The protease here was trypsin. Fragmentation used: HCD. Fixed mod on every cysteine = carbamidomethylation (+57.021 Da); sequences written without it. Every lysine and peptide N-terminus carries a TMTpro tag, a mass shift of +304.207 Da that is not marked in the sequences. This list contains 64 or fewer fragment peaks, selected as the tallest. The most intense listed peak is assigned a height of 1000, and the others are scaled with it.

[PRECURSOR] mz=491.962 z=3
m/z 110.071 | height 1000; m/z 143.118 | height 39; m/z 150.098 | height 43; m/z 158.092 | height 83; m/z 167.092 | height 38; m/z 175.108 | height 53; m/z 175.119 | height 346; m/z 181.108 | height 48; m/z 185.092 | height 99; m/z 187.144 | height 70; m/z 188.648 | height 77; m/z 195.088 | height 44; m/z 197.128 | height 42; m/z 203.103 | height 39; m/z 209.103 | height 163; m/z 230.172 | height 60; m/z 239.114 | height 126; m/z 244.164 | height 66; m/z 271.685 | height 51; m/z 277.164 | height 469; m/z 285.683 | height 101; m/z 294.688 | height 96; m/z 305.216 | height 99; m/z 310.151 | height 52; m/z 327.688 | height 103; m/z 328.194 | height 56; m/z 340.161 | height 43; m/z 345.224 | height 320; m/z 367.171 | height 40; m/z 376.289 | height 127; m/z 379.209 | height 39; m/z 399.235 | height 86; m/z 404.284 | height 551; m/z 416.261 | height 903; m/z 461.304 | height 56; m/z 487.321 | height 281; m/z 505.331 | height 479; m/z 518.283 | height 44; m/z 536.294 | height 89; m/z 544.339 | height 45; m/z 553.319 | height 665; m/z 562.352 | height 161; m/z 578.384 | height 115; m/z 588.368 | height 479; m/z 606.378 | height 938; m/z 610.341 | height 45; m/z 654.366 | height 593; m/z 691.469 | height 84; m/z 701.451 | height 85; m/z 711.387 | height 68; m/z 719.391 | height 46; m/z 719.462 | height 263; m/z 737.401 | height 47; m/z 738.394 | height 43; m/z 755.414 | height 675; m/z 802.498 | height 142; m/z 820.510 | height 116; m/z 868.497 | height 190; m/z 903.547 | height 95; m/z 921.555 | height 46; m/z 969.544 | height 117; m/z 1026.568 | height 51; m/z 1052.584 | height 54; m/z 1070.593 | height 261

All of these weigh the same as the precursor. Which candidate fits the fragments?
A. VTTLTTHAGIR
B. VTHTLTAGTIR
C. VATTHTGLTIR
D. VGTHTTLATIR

Option A, VTTLTTHAGIR.

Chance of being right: 0.99
Fragment annotation: 110.071 [Imm-H]; 158.092 [y1-NH3]; 175.108 [internal TT-CO]; 175.119 [y1]; 181.108 [internal HA-CO]; 185.092 [internal TT-H2O]; 203.103 [internal TT]; 209.103 [internal HA]; 239.114 [internal TH]; 277.164 [y5^2]; 305.216 [whole tag]; 310.151 [internal THA]; 327.688 [y6^2]; 328.194 [y3-NH3]; 340.161 [internal TTH]; 345.224 [y3]; 367.171 [internal THAG]; 376.289 [a1]; 379.209 [internal HAGI]; 399.235 [y4-NH3]; 404.284 [b1]; 416.261 [y4]; 487.321 [b2-H2O]; 505.331 [b2]; 536.294 [y5-NH3]; 553.319 [y5]; 578.384 [a3]; 588.368 [b3-H2O]; 606.378 [b3]; 654.366 [y6]; 691.469 [a4]; 701.451 [b4-H2O]; 719.462 [b4]; 737.401 [y7-H2O]; 738.394 [y7-NH3]; 755.414 [y7]; 802.498 [b5-H2O]; 820.510 [b5]; 868.497 [y8]; 903.547 [b6-H2O]; 921.555 [b6]; 969.544 [y9]; 1052.584 [y10-H2O]; 1070.593 [y10]